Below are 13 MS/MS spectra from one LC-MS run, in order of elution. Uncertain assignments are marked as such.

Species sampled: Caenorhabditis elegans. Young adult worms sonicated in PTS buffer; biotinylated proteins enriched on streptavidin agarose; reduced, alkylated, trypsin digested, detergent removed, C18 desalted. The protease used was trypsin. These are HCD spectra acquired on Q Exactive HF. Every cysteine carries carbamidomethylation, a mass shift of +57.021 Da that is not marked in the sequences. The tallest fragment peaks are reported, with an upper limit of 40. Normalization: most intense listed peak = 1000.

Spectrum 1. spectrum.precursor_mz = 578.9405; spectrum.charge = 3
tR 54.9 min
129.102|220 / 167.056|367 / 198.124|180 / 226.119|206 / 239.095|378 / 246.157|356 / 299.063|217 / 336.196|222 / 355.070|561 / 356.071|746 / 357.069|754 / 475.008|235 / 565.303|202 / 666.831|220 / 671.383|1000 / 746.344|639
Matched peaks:
y2: 246.157
y6: 671.383
y6^2: 336.196
y10^2: 565.303
y13^2: 746.344
b3-H2O: 226.119
Putative peptide: GSVCSDSKQDPAKEAR
Confidence: 0.90
PTMs: only the fixed ones | Matched intensity: 40% | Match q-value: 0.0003 | Observed mass: 1733.800 Da | Order not shown by the fragments: G1-V3, C4-D6, S7-D10, P11-E14, A15-R16

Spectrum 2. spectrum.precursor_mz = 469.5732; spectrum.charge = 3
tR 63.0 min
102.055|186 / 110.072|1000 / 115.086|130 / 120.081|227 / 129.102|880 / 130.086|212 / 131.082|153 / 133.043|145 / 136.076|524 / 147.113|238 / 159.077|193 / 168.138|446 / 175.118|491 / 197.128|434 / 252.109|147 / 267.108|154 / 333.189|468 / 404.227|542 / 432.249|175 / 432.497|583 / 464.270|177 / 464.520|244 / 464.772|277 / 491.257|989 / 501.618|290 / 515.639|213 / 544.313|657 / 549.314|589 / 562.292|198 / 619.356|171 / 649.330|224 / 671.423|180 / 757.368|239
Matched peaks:
y1: 175.118
y3: 333.189
y4: 404.227
y5: 491.257
y6: 562.292
y7: 649.330
imm(C(cam)): 133.043
Putative peptide: IKDALGCSASASAR
Confidence: 0.90
PTMs: only the fixed ones | Matched intensity: 26% | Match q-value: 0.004 | Observed mass: 1405.698 Da | Order not shown by the fragments: I1-C7, S12-A13

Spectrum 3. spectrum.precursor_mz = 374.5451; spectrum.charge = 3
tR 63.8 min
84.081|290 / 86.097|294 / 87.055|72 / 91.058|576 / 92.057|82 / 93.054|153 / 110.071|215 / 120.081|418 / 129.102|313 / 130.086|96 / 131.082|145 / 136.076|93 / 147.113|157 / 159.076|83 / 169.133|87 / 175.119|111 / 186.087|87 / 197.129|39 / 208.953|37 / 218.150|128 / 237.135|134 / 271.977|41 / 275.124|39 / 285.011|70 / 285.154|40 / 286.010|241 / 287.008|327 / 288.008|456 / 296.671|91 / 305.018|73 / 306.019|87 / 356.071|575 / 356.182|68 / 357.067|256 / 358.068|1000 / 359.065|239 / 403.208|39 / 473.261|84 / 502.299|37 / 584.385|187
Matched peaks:
y1: 147.113
y2: 218.150
y5: 502.299
b2: 237.135
b4: 473.261
b7^2: 403.208
y1-H2O: 129.102
y1-NH3: 130.086
b3-H2O: 356.182
imm(K-NH3): 84.081
imm(N): 87.055
imm(H): 110.071
imm(F): 120.081
Putative peptide: VHHVFANVAK
Confidence: 0.99
PTMs: none | Matched intensity: 27% | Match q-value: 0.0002 | Observed mass: 1120.613 Da | Order not shown by the fragments: V1-H2, H3-V4, A6-N7

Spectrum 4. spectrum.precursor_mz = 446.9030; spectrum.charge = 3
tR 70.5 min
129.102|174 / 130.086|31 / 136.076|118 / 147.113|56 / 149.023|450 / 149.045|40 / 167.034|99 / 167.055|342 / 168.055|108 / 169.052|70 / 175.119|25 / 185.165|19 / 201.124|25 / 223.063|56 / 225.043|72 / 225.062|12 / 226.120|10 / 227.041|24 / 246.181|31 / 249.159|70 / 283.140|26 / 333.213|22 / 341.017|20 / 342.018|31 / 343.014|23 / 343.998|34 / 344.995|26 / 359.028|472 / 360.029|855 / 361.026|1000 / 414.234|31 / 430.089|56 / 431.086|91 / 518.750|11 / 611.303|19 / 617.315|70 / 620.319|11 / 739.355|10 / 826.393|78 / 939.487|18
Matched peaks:
y1: 147.113
y2: 246.181
y3: 333.213
y5: 611.303
y7: 739.355
y8: 826.393
y12^2: 620.319
y1-NH3: 130.086
a2: 129.102
imm(Y): 136.076
Putative peptide: VGDKISGAYDSVK
Confidence: 0.90
PTMs: none | Matched intensity: 12% | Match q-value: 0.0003 | Observed mass: 1337.687 Da | Order not shown by the fragments: G2-I5, G7-A8, Y9-D10

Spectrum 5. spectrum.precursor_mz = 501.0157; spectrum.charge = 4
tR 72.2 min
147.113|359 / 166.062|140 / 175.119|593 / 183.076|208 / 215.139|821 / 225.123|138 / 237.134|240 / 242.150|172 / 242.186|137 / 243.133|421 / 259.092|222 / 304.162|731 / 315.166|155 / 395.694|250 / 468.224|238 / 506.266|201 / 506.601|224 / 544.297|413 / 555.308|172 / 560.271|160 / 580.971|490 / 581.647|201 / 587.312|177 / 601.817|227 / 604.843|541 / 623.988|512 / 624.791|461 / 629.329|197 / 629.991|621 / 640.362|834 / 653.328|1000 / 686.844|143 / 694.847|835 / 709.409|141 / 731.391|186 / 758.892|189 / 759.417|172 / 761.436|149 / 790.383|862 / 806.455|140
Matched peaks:
y1: 147.113
y5: 506.266
y6: 653.328
y7: 790.383
y7^2: 395.694
y11^2: 601.817
y13^2: 694.847
y14^2: 758.892
y17^3: 629.991
b2: 243.133
b2-H2O: 225.123
a2: 215.139
int(LK): 242.186
int(EE): 259.092
int(KGE): 315.166
Putative peptide: IEELKGEGNKLHFQGSSK
Confidence: 0.99
PTMs: none | Matched intensity: 46% | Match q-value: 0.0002 | Observed mass: 2000.034 Da | Order not shown by the fragments: E3-L4, G6-E7, G8-L11, Q14-S17

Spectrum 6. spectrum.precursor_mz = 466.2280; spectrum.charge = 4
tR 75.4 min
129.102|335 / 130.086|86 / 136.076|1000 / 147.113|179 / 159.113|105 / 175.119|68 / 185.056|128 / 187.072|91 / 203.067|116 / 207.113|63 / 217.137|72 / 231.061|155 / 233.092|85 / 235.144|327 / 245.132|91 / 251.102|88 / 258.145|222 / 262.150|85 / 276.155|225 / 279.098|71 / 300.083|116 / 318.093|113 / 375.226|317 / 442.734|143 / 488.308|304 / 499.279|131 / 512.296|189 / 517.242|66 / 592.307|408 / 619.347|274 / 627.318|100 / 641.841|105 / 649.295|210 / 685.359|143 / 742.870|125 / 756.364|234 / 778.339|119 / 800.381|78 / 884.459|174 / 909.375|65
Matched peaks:
y1: 175.119
y2: 262.150
y4: 512.296
y5: 627.318
y6: 756.364
y7: 884.459
y7^2: 442.734
y8^2: 499.279
y10^2: 592.307
y11^2: 641.841
y12^2: 685.359
y13^2: 742.870
y14^2: 800.381
b2-H2O: 245.132
a2: 235.144
int(DS-H2O): 185.056
int(GE): 187.072
int(DS): 203.067
int(DD): 231.061
int(YD-CO): 251.102
int(KE): 258.145
int(YD): 279.098
int(DDS-H2O): 300.083
int(DDS): 318.093
imm(Y): 136.076
Putative peptide: VYDDSVGEIKEDHLSR
Confidence: 0.99
PTMs: none | Matched intensity: 64% | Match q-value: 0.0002 | Observed mass: 1860.883 Da | Order not shown by the fragments: V1-Y2, G7-E8, H13-L14
Further peaks fit a co-eluting peptide: KSFGNDEMLVEK (3+), giving y1 147.113, y2 276.155, y3 375.226, y4 488.308, y5 619.347, b6 649.295, b7 778.339, b8 909.375

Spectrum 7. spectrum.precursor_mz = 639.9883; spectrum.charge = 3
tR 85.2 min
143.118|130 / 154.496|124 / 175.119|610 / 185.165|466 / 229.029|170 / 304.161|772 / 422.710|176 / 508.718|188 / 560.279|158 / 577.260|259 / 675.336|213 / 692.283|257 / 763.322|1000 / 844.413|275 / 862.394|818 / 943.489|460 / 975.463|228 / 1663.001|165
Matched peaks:
y1: 175.119
y2: 304.161
y5: 577.260
y6: 692.283
y7: 763.322
y8: 862.394
y9: 975.463
b9: 844.413
b9^2: 422.710
b10: 943.489
Putative peptide: TGKDVSNAAVIVADSADER
Confidence: 0.90
PTMs: none | Matched intensity: 75% | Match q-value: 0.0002 | Observed mass: 1916.943 Da | Order not shown by the fragments: T1-A9, S15-D17

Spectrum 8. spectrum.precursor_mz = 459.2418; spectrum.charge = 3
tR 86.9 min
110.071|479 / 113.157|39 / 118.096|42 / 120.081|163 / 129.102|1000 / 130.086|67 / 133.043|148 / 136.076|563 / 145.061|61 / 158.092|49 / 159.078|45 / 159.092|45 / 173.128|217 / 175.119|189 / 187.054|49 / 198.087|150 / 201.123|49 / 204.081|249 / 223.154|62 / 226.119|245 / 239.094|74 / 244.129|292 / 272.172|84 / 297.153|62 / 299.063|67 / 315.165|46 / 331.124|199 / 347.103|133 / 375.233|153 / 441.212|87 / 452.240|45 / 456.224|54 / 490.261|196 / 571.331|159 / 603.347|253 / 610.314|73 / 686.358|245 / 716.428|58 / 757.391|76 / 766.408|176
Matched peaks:
y1: 175.119
y3: 375.233
y4: 490.261
y5: 603.347
y6: 766.408
y7^2: 452.240
b5: 610.314
y1-NH3: 158.092
b4-NH3: 456.224
imm(H): 110.071
imm(C(cam)): 133.043
imm(Y): 136.076
Putative peptide: KCLAHYLDLSR
Confidence: 0.99
PTMs: only the fixed ones | Matched intensity: 37% | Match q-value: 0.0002 | Observed mass: 1374.704 Da | Order not shown by the fragments: K1-A4, L9-S10

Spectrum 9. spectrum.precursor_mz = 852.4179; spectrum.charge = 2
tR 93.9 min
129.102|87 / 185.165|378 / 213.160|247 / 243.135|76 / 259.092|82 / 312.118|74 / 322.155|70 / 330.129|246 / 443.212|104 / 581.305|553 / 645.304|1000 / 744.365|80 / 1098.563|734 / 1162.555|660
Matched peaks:
y2: 322.155
y5: 645.304
y6: 744.365
y10: 1162.555
b2: 213.160
y5-CH4SO: 581.305
y10-CH4SO: 1098.563
a2: 185.165
int(IE): 243.135
int(EE): 259.092
int(EEA-H2O): 312.118
int(EEA): 330.129
int(IEEA): 443.212
Putative peptide: VIEEAPSSFVPPEM(ox)R
Confidence: 0.90
PTMs: oxidation on M14 | Matched intensity: 98% | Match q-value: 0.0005 | Observed mass: 1702.821 Da | Order not shown by the fragments: V1-I2, E3-A5, P6-F9, P11-E13, M14-R15

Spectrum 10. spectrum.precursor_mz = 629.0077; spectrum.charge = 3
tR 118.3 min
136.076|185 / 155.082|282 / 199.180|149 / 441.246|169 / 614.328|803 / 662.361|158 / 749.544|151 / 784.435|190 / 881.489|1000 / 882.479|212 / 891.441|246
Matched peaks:
y5: 614.328
y7: 784.435
y8: 881.489
y8^2: 441.246
b8: 891.441
int(PG): 155.082
Putative peptide: KVEMFAANLPGLPDNIR
Confidence: 0.90
PTMs: none | Matched intensity: 76% | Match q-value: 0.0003 | Observed mass: 1884.001 Da | Order not shown by the fragments: K1-N8, G11-L12, P13-R17

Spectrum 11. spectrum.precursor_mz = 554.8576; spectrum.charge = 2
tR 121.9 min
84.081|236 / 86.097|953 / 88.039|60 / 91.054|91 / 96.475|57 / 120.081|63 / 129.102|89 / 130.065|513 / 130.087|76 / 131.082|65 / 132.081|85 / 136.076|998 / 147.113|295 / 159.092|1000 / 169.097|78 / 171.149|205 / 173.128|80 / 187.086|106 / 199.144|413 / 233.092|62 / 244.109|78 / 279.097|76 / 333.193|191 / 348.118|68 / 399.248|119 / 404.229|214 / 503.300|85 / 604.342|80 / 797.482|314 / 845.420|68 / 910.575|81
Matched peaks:
y7: 797.482
y7^2: 399.248
y8: 910.575
b2: 199.144
a2: 171.149
imm(L/I): 86.097
Putative peptide: VVLPELAVLR
Confidence: 0.60
Observed mass: 1107.701 Da

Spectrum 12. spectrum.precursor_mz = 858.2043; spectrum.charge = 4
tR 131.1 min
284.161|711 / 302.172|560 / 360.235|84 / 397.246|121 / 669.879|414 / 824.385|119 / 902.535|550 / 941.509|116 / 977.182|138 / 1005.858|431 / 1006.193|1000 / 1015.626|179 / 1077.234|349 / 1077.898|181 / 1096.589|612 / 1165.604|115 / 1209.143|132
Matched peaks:
y3: 360.235
y8: 902.535
y9: 1015.626
y12^2: 669.879
y17^2: 941.509
y20^2: 1096.589
y28^3: 1005.858
y30^3: 1077.234
b3: 302.172
b3-H2O: 284.161
b4-H2O: 397.246
y28^3+i: 1006.193
Putative peptide: TVTISGDLNLSHPVNSIEVDGEHITTQIVGKR
Confidence: 0.90
PTMs: none | Matched intensity: 88% | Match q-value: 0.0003 | Observed mass: 3428.788 Da | Order not shown by the fragments: T1-V2, S5-H12, P13-N15, S16-D20, G21-H23, T25-V29, G30-R32

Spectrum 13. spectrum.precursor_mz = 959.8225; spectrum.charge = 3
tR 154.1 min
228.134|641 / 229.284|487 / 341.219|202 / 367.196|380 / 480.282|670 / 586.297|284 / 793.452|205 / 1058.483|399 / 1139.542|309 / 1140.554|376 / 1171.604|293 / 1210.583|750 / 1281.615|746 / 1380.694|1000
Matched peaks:
y3: 367.196
y4: 480.282
y7: 793.452
y10: 1139.542
y11: 1210.583
y12: 1281.615
y13: 1380.694
b10: 1058.483
b11: 1171.604
b11^2: 586.297
int(VQ): 228.134
int(LVQ): 341.219
y10+i: 1140.554
Putative peptide: EALEKDEGSVLVQVVAACGEEAILGYK
Confidence: 0.90
PTMs: only the fixed ones | Matched intensity: 93% | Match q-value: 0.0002 | Observed mass: 2876.446 Da | Order not shown by the fragments: E1-V10, V12-V14, C18-E20, E21-I23, G25-K27